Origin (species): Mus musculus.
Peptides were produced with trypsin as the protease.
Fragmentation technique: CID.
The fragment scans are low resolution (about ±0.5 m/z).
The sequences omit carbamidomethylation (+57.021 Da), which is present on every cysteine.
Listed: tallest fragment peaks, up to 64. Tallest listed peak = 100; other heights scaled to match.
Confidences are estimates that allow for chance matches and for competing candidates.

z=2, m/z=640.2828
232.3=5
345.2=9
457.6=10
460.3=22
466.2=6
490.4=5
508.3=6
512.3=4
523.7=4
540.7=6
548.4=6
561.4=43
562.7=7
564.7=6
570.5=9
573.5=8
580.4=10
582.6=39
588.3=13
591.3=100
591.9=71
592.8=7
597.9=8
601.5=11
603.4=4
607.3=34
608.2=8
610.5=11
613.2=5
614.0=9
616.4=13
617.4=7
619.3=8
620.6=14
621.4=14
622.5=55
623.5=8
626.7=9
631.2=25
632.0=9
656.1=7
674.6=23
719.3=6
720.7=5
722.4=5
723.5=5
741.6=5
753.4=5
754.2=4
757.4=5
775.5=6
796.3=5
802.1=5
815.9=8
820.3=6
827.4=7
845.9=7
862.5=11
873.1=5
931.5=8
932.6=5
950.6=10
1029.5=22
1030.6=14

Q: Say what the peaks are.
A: y2 +GR at 232.3 | y3 +L at 345.2 | y4 +D at 460.3 | y5 +T at 561.4 | y6 +L at 674.6 | y7 +T at 775.5 | y8 +S at 862.5 | y9 +S(ph) at 1029.5 | b6 at 719.3 | b7 +T at 820.3 | y7-H2O at 757.4 | y9-H3PO4 at 931.5 | b5-H3PO4 at 508.3 | b7-H3PO4 at 722.4 | b9-H3PO4 at 950.6 | prec-H3PO4^2+ at 591.3 | prec-H2O^2+ at 631.2 | y9-H3PO4 iso1 at 932.6 | y9 iso1 at 1030.6

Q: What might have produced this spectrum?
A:
1. SYS(ph)STLTDLGR	90%
2. SYSS(ph)TLTDLGR	5%

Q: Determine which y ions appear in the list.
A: y2, y3, y4, y5, y6, y7, y8 and y9.